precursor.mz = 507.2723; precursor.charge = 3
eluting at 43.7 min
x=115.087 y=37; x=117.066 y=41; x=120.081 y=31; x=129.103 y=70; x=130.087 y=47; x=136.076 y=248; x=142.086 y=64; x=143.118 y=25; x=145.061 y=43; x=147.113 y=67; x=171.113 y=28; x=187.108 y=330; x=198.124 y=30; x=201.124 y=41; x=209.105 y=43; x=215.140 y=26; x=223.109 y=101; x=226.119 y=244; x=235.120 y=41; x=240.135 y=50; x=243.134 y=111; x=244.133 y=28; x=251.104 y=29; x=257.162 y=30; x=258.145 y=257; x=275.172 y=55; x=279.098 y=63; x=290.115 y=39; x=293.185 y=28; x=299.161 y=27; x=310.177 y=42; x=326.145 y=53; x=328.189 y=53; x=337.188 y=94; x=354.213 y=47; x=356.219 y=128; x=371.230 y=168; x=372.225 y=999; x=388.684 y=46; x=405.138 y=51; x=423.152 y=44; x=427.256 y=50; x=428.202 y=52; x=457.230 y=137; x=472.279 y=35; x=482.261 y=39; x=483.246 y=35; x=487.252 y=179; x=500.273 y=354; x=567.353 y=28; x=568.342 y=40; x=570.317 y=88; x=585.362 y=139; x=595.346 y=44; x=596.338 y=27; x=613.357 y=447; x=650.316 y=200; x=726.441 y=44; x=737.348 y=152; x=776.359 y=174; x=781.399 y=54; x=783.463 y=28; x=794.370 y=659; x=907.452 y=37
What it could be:
- SQPIWIGLHDPQK at M+1 (possible, 60%)
- SQ[Deamidated]PIWIGLHDPQK (unlikely, 25%)
- something unlisted (unlikely, 15%)
Species: Homo sapiens
Neutral mass: 1518.795 Da (M+1 peak)
Ions assigned, assuming the first:
x=115.087 y=37 <unknown>; x=117.066 y=41 <unknown>; x=120.081 y=31 <unknown>; x=129.103 y=70 <y1-H2O>; x=130.087 y=47 <y1-NH3>; x=136.076 y=248 <unknown>; x=142.086 y=64 <unknown>; x=143.118 y=25 <unknown>; x=145.061 y=43 <unknown>; x=147.113 y=67 <y1>; x=171.113 y=28 <unknown>; x=187.108 y=330 <unknown>; x=198.124 y=30 <unknown>; x=201.124 y=41 <unknown>; x=209.105 y=43 <unknown>; x=215.140 y=26 <unknown>; x=223.109 y=101 <unknown>; x=226.119 y=244 <unknown>; x=235.120 y=41 <unknown>; x=240.135 y=50 <unknown>; x=243.134 y=111 <unknown>; x=244.133 y=28 <y4(2+)>; x=251.104 y=29 <unknown>; x=257.162 y=30 <y2-H2O>; x=258.145 y=257 <y2-NH3>; x=275.172 y=55 <y2>; x=279.098 y=63 <unknown>; x=290.115 y=39 <unknown>; x=293.185 y=28 <unknown>; x=299.161 y=27 <unknown>; x=310.177 y=42 <unknown>; x=326.145 y=53 <unknown>; x=328.189 y=53 <unknown>; x=337.188 y=94 <unknown>; x=354.213 y=47 <y3-H2O>; x=356.219 y=128 <unknown>; x=371.230 y=168 <unknown>; x=372.225 y=999 <y3>; x=388.684 y=46 <unknown>; x=405.138 y=51 <unknown>; x=423.152 y=44 <unknown>; x=427.256 y=50 <unknown>; x=428.202 y=52 <unknown>; x=457.230 y=137 <unknown>; x=472.279 y=35 <unknown>; x=482.261 y=39 <unknown>; x=483.246 y=35 <unknown>; x=487.252 y=179 <y4>; x=500.273 y=354 <unknown>; x=567.353 y=28 <unknown>; x=568.342 y=40 <unknown>; x=570.317 y=88 <unknown>; x=585.362 y=139 <unknown>; x=595.346 y=44 <unknown>; x=596.338 y=27 <unknown>; x=613.357 y=447 <unknown>; x=650.316 y=200 <unknown>; x=726.441 y=44 <unknown>; x=737.348 y=152 <unknown>; x=776.359 y=174 <unknown>; x=781.399 y=54 <unknown>; x=783.463 y=28 <unknown>; x=794.370 y=659 <unknown>; x=907.452 y=37 <unknown>

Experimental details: The sample was taken from Homo sapiens. Enzymatic digestion was performed using trypsin. Tandem mass spectra were obtained by HCD.